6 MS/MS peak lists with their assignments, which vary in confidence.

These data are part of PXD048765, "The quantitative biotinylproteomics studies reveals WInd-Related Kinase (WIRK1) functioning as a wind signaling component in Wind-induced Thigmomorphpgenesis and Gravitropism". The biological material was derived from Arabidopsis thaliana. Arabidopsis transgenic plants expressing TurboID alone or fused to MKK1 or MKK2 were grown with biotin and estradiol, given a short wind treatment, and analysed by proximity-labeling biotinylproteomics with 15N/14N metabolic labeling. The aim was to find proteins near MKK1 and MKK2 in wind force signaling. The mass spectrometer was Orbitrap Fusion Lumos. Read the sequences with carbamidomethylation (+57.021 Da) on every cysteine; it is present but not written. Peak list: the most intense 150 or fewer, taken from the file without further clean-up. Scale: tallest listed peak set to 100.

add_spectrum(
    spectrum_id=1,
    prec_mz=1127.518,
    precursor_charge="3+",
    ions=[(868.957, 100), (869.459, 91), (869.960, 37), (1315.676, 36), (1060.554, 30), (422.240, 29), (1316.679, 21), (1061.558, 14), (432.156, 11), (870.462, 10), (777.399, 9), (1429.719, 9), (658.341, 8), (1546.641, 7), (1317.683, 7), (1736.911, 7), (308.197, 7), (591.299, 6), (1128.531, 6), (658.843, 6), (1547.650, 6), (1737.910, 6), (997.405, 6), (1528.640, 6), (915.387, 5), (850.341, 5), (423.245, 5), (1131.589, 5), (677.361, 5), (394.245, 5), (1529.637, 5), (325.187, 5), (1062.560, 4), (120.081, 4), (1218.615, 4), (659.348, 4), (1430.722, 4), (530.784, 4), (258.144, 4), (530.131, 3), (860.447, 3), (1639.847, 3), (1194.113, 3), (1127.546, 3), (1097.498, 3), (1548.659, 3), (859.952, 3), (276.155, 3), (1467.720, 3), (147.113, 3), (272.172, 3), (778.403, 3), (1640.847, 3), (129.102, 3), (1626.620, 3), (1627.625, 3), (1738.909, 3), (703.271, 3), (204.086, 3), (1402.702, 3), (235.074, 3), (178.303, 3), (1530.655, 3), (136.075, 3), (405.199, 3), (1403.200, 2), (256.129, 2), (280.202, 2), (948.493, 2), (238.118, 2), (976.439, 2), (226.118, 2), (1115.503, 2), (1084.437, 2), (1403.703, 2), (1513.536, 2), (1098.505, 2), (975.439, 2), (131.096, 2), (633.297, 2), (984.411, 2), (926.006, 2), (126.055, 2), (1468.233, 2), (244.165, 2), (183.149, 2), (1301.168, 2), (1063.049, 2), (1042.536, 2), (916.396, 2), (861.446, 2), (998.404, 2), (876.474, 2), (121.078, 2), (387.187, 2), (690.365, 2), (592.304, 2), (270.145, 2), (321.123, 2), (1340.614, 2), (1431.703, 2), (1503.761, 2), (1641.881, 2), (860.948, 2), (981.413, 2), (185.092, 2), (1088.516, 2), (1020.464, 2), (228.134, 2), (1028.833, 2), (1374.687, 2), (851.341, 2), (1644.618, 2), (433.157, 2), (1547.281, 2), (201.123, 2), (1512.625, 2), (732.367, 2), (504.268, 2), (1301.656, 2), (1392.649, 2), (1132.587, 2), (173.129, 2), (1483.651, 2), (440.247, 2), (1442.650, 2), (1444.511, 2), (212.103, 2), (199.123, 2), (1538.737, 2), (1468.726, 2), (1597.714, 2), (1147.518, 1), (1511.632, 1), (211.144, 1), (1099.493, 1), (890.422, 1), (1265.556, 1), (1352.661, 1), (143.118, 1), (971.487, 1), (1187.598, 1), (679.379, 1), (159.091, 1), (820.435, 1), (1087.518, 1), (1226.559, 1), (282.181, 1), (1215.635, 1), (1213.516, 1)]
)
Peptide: SM[Oxidation]S[Phospho]QPSSFFSFDSLPPLNPSAPSVSVSVEEK
ID confidence: 55%
Also possible: S[Phospho]M[Oxidation]SQPSSFFSFDSLPPLNPSAPSVSVSVEEK 20%; SM[Oxidation]SQPSS[Phospho]FFSFDSLPPLNPSAPSVSVSVEEK 10%; SM[Oxidation]SQPS[Phospho]SFFSFDSLPPLNPSAPSVSVSVEEK 5%
The doubt is over which residue is modified.
Precursor neutral mass: 3379.532 Da
What each peak is (first sequence): immonium F = 120.081; y1-H2O = 129.102; y1 = 147.113; internal-SL-CO = 173.129; internal-LP-CO = 183.149; internal-PS = 185.092; internal-SL = 201.123; internal-LP = 211.144; internal-NP = 212.103; internal-QP = 226.118; internal-LN = 228.134; b2 = 235.074; internal-PSA-H2O = 238.118; internal-PSA = 256.129; y2-H2O = 258.144; y2 = 276.155; internal-LPP = 308.197; internal-PLN = 325.187; y3-H2O = 387.187; y3 = 405.199; internal-PPLN = 422.240; internal-PPLN M+1 = 423.245; b4-H3PO4 = 432.156; b4-H3PO4 M+1 = 433.157; y4 = 504.268; b4 = 530.131; y10++ = 530.784; y5 = 591.299; y5 M+1 = 592.304; y13++ = 658.341; y13++ M+1 = 658.843; y13++ M+2 = 659.348; y6 = 690.365; b7-H3PO4 = 703.271; y7 = 777.399; y7 M+1 = 778.403; y16++ = 820.435; b8-H3PO4 = 850.341; b8-H3PO4 M+1 = 851.341; y17-H2O++ = 859.952; y17-H2O++ M+1 = 860.447; y17-H2O++ M+2 = 860.948; y17-H2O++ M+3 = 861.446; y17++ = 868.957; y17++ M+1 = 869.459; y17++ M+2 = 869.960; y17++ M+3 = 870.462; y8 = 876.474; b9-H3PO4 = 997.405; b9-H3PO4 M+1 = 998.404; y10-H2O = 1042.536; y10 = 1060.554; y10 M+1 = 1061.558; y10 M+2 = 1062.560; b10-H3PO4 = 1084.437; y30+++ = 1098.505; y11 = 1131.589; y11 M+1 = 1132.587; y12 = 1218.615; y13 = 1315.676; y13 M+1 = 1316.679; y13 M+2 = 1317.683; y14 = 1429.719; y14 M+1 = 1430.722; y14 M+2 = 1431.703; b12 = 1444.511; b13-H2O = 1513.536; b14-H3PO4 = 1546.641; b14-H3PO4 M+1 = 1547.650; b14-H3PO4 M+2 = 1548.659; b14-H2O = 1626.620; b14-H2O M+1 = 1627.625; y16 = 1639.847; y16 M+1 = 1640.847; b14 = 1644.618; y17 = 1736.911; y17 M+1 = 1737.910; y17 M+2 = 1738.909

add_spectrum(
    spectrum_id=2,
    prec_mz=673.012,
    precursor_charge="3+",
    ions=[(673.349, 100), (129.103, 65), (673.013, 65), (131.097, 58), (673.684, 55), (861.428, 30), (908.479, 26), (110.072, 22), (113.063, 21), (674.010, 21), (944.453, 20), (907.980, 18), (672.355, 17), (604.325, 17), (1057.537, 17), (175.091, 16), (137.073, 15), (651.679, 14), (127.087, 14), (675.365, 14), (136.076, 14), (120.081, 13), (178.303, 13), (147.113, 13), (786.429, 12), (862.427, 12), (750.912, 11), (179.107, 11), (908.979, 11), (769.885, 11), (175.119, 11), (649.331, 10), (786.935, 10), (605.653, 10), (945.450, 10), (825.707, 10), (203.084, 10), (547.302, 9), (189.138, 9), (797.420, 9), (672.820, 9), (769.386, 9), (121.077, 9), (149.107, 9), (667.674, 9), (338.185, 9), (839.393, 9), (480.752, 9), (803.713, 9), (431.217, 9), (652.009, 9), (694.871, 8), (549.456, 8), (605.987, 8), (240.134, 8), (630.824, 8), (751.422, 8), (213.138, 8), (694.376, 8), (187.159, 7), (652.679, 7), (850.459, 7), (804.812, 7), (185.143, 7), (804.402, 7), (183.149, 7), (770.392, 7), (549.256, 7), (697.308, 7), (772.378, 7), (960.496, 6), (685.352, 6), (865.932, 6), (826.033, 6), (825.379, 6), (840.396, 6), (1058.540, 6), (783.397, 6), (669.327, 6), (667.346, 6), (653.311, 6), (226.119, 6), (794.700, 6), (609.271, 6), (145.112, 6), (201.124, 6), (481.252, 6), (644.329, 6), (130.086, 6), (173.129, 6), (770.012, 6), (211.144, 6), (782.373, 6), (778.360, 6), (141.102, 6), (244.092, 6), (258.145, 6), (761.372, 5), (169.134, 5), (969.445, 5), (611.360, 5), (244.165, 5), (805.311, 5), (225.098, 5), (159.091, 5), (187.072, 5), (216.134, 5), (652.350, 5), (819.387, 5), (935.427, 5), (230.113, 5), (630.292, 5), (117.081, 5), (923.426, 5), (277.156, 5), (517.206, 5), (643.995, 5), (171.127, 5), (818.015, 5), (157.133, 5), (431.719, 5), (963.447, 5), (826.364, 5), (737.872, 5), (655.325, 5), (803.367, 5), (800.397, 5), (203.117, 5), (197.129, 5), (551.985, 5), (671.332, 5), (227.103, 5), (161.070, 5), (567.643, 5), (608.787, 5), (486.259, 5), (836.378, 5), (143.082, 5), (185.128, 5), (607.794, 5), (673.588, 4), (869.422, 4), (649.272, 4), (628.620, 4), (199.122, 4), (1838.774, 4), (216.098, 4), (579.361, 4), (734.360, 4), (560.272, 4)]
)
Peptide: AMDQALKEGIVGEAGPM[Oxidation]KR
ID confidence: 99%
Calculated mass: 2016.0132 Da
Bond coverage: 14 of 18
Precursor neutral mass: 2016.014 Da
What each peak is: a2 = 175.091; y1 = 175.119; b2 = 203.084; internal-AGP = 226.119; y6++ = 338.185; y8++ = 431.217; y8++ M+1 = 431.719; y9++ = 480.752; y9++ M+1 = 481.252; b5 = 517.206; y4 = 547.302; y5 = 604.325; y17+++ = 605.653; y17+++ M+1 = 605.987; y6-CH4SO = 611.360; b6 = 630.292; y18+++ = 649.331; precursor-CH4SO+++ = 651.679; precursor-CH4SO+++ M+1 = 652.009; precursor-CH4SO+++ M+2 = 652.350; precursor-CH4SO+++ M+3 = 652.679; precursor-NH3+++ = 667.346; precursor-NH3+++ M+1 = 667.674; precursor+++ = 673.013; precursor+++ M+1 = 673.349; precursor+++ M+2 = 673.684; precursor+++ M+3 = 674.010; y6 = 675.365; y13++ = 694.376; y13++ M+1 = 694.871; y14++ = 750.912; y14++ M+1 = 751.422; y15++ = 786.429; y15++ M+1 = 786.935; y8-CH4SO = 797.420; y7 = 804.402; y16++ = 850.459; y8 = 861.428; y8 M+1 = 862.427; b8-H2O = 869.422; y17++ = 907.980; y17++ M+1 = 908.479; y17++ M+2 = 908.979; b9 = 944.453; b9 M+1 = 945.450; y9 = 960.496; b10 = 1057.537; b10 M+1 = 1058.540

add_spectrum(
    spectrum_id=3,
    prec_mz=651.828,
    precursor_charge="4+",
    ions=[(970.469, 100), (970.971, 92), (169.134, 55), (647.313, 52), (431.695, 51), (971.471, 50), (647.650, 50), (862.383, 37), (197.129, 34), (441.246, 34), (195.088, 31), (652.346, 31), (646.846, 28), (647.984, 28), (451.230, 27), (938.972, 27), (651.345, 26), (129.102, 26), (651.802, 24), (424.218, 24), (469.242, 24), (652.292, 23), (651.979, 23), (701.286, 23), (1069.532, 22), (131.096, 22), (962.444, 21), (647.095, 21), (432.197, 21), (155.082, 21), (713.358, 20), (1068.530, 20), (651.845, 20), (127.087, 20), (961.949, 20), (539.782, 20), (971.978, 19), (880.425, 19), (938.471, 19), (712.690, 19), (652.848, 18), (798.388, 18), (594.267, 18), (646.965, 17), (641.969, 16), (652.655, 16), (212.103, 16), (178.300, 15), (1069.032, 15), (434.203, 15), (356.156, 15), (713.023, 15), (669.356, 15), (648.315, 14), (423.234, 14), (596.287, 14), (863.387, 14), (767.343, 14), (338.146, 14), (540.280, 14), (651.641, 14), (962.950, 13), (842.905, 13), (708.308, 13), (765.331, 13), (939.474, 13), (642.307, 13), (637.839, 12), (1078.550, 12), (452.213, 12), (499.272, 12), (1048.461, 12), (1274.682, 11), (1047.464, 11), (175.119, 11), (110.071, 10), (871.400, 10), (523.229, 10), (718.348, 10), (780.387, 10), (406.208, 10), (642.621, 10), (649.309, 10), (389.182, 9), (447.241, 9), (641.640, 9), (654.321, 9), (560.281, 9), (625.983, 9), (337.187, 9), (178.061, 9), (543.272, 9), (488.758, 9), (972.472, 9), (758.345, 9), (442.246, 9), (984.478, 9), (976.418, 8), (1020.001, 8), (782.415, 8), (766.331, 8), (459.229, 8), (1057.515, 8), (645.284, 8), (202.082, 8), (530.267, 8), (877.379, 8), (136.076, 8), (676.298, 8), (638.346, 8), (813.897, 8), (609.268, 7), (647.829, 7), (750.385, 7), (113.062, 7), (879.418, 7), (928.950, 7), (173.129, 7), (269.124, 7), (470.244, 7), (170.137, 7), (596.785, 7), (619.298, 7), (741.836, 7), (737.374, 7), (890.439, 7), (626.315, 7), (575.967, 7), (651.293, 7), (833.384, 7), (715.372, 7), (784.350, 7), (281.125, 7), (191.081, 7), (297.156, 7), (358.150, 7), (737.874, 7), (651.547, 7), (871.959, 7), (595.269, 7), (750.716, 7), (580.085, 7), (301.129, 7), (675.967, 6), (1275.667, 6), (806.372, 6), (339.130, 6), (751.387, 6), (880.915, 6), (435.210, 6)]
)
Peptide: GPNSLPVPSAHLHHLANPGNAM[Oxidation]SNR
ID confidence: 99%
Calculated mass: 2603.2775 Da
Bond coverage: 16 of 24
Precursor neutral mass: 2603.283 Da
What each peak is: immonium H = 110.071; a2 = 127.087; b2 = 155.082; y1 = 175.119; b3 = 269.124; b4-H2O = 338.146; b4-NH3 = 339.130; b4 = 356.156; y8++ = 431.695; y8++ M+1 = 432.197; a5 = 441.246; a5 M+1 = 442.246; b5-H2O = 451.230; b5-NH3 = 452.213; y4-CH4SO = 459.229; b5 = 469.242; b5 M+1 = 470.244; y4 = 523.229; y5-CH4SO = 530.267; y5 = 594.267; y5 M+1 = 595.269; y18+++ = 647.313; y18+++ M+1 = 647.650; y18+++ M+2 = 647.984; y18+++ M+3 = 648.315; y12++ = 649.309; y6 = 708.308; y20+++ = 712.690; y20+++ M+1 = 713.023; y20+++ M+2 = 713.358; y21+++ = 750.385; y21+++ M+1 = 750.716; y7 = 765.331; y7 M+1 = 766.331; y8-CH4SO = 798.388; y15++ = 842.905; y8 = 862.383; y8 M+1 = 863.387; b17++ = 871.959; y18-CH4SO++ = 938.471; y18-CH4SO++ M+1 = 938.972; y18-CH4SO++ M+2 = 939.474; y18-NH3++ = 961.949; y18-NH3++ M+1 = 962.444; y18-NH3++ M+2 = 962.950; y18++ = 970.469; y18++ M+1 = 970.971; y18++ M+2 = 971.471; y18++ M+3 = 971.978; y9 = 976.418; y19++ = 1020.001; y10 = 1047.464; y10 M+1 = 1048.461; y20++ = 1068.530; y20++ M+1 = 1069.032; y20++ M+2 = 1069.532

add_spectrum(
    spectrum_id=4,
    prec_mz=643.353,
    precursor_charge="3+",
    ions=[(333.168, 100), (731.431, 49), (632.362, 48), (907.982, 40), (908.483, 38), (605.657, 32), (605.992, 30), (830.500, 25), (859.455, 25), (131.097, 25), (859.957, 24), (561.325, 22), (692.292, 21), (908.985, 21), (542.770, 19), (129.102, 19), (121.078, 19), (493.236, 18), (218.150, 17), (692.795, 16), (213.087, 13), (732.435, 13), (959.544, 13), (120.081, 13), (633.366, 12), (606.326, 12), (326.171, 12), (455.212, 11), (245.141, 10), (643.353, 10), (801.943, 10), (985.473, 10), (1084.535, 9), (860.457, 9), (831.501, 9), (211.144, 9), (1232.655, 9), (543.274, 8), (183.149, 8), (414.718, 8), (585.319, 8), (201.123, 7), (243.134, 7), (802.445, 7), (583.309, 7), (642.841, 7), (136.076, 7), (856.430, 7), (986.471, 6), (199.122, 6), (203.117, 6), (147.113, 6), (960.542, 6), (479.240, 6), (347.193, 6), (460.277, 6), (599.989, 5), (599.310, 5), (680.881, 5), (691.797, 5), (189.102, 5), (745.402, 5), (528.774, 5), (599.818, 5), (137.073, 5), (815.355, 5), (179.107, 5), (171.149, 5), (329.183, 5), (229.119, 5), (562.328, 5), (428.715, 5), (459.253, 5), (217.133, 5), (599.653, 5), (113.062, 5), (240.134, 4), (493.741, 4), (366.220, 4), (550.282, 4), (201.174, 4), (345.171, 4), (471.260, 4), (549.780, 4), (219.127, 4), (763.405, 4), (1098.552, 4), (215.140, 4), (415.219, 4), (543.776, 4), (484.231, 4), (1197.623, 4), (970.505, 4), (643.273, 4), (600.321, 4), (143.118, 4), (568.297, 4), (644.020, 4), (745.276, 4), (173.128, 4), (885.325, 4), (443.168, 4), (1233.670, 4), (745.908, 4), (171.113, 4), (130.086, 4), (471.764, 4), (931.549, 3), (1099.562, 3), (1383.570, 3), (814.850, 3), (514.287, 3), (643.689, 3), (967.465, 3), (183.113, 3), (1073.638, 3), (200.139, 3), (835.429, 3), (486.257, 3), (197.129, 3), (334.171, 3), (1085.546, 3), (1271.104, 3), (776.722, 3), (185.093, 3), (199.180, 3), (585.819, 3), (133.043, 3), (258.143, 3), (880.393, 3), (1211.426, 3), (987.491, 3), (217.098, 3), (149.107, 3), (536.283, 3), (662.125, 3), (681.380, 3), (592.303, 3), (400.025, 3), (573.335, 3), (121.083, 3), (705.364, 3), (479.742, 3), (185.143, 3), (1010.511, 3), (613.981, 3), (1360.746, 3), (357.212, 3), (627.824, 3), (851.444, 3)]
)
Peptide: IPDIEKCLEVVATLEAK
ID confidence: 99%
Calculated mass: 1927.0336 Da
Bond coverage: 16 of 16
Precursor neutral mass: 1927.037 Da
What each peak is: y1-H2O = 129.102; y1-NH3 = 130.086; immonium C(cam) = 133.043; internal-VA-CO = 143.118; y1 = 147.113; internal-VA = 171.113; a2 = 183.149; internal-PD-CO = 185.093; internal-TL-H2O = 197.129; y2-H2O = 200.139; y2-NH3 = 201.123; b2 = 211.144; internal-PD = 213.087; internal-TL = 215.140; y2 = 218.150; internal-DI = 229.119; internal-EK-H2O = 240.134; internal-IE = 243.134; internal-EK = 258.143; b3 = 326.171; y3-H2O = 329.183; y3 = 347.193; y7-H2O++ = 357.212; y7++ = 366.220; internal-ATLE = 415.219; b7++ = 428.715; internal-PDIE = 455.212; y4 = 460.277; internal-DIEK = 486.257; b9++ = 549.780; b5-H2O = 550.282; y5 = 561.325; y5 M+1 = 562.328; b5 = 568.297; internal-PDIEK = 583.309; b10++ = 599.310; b10++ M+1 = 599.818; b10++ M+2 = 600.321; y16+++ = 605.657; y16+++ M+1 = 605.992; y16+++ M+2 = 606.326; y6 = 632.362; y6 M+1 = 633.366; precursor+++ = 643.353; precursor+++ M+1 = 643.689; precursor+++ M+2 = 644.020; y12++ = 680.881; y12++ M+1 = 681.380; y7 = 731.431; y7 M+1 = 732.435; y13++ = 745.402; y13++ M+1 = 745.908; y14++ = 801.943; y14++ M+1 = 802.445; y8 = 830.500; y8 M+1 = 831.501; b7 = 856.430; y15++ = 859.455; y15++ M+1 = 859.957; y15++ M+2 = 860.457; y16++ = 907.982; y16++ M+1 = 908.483; y16++ M+2 = 908.985; y9 = 959.544; y9 M+1 = 960.542; b9 = 1098.552; b9 M+1 = 1099.562; b10 = 1197.623; y11 = 1232.655; y11 M+1 = 1233.670; y12 = 1360.746

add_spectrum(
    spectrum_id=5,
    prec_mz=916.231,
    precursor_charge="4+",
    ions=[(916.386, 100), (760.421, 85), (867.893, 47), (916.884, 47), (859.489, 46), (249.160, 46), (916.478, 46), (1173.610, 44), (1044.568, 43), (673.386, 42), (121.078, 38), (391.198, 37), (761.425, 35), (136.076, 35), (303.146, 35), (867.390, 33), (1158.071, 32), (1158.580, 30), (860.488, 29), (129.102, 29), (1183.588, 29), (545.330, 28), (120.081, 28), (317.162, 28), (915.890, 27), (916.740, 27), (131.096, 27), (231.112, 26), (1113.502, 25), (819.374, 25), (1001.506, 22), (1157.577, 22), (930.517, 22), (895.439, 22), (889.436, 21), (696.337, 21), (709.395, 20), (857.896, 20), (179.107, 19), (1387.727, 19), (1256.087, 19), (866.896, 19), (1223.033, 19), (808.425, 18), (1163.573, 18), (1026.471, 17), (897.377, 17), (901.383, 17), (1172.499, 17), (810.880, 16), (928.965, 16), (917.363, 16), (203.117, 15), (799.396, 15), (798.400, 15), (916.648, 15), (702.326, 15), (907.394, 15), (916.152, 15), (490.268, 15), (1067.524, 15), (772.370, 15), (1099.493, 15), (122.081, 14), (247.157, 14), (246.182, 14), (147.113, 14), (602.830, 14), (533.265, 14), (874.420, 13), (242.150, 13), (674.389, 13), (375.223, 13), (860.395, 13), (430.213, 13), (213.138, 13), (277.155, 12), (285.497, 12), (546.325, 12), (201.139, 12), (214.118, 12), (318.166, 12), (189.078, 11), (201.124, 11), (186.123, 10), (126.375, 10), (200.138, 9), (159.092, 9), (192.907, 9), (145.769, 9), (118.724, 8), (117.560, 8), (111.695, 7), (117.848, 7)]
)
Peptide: unidentified
Precursor neutral mass: 3660.895 Da

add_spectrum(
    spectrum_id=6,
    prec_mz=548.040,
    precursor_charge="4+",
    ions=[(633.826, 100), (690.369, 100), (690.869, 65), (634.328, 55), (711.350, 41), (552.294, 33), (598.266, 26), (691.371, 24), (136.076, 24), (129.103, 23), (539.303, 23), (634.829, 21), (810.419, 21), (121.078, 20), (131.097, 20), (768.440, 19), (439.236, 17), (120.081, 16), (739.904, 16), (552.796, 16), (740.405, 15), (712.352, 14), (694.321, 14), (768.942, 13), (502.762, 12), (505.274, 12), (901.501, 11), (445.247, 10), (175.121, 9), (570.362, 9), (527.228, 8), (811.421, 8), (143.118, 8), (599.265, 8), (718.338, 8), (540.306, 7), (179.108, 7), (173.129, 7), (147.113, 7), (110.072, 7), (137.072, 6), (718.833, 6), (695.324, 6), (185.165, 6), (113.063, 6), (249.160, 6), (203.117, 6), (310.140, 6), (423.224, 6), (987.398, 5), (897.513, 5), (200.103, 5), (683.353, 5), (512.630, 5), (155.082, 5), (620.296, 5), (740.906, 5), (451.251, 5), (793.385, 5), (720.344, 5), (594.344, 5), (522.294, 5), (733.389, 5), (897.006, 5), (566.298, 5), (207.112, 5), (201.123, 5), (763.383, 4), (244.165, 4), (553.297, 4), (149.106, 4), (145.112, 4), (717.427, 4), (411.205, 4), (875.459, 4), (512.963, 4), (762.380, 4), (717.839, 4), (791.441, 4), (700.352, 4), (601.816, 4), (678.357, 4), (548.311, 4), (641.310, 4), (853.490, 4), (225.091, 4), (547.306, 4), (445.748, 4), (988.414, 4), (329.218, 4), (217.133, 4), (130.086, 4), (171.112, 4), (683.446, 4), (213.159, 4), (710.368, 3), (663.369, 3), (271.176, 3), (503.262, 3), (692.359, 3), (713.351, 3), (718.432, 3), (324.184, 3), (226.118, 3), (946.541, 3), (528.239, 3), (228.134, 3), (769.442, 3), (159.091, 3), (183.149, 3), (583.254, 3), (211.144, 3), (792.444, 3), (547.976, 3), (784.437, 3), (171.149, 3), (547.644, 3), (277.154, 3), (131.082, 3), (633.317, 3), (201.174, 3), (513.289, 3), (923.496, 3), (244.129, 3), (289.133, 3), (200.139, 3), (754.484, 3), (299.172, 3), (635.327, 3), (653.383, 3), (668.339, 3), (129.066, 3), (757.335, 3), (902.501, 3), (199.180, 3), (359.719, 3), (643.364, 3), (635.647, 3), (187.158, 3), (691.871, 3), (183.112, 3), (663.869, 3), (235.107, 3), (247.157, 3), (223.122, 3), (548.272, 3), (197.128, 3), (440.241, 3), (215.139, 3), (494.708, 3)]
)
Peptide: KCPPDIVLYVDRLDTQTR
ID confidence: 99%
Calculated mass: 2188.1310 Da
Bond coverage: 12 of 17
Precursor neutral mass: 2188.131 Da
What each peak is: immonium Y = 136.076; y1 = 175.121; internal-IV-CO = 185.165; internal-IV = 213.159; internal-LY-CO = 249.160; internal-LY = 277.154; b2 = 289.133; internal-PPD = 310.140; internal-PPDI = 423.224; y7++ = 445.247; y7++ M+1 = 445.748; y8++ = 502.762; y8++ M+1 = 503.262; y4 = 505.274; internal-PPDIV = 522.294; y9++ = 552.294; y9++ M+1 = 552.796; y9++ M+2 = 553.297; b5 = 598.266; b5 M+1 = 599.265; y5 = 620.296; y10++ = 633.826; y10++ M+1 = 634.328; y10++ M+2 = 634.829; y10++ M+3 = 635.327; a6 = 683.353; y11++ = 690.369; y11++ M+1 = 690.869; y11++ M+2 = 691.371; y11++ M+3 = 691.871; b6-NH3 = 694.321; b6-NH3 M+1 = 695.324; b6 = 711.350; b6 M+1 = 712.352; b6 M+2 = 713.351; y6 = 733.389; y12++ = 739.904; y12++ M+1 = 740.405; y12++ M+2 = 740.906; b7-NH3 = 793.385; b7 = 810.419; b7 M+1 = 811.421; b8 = 923.496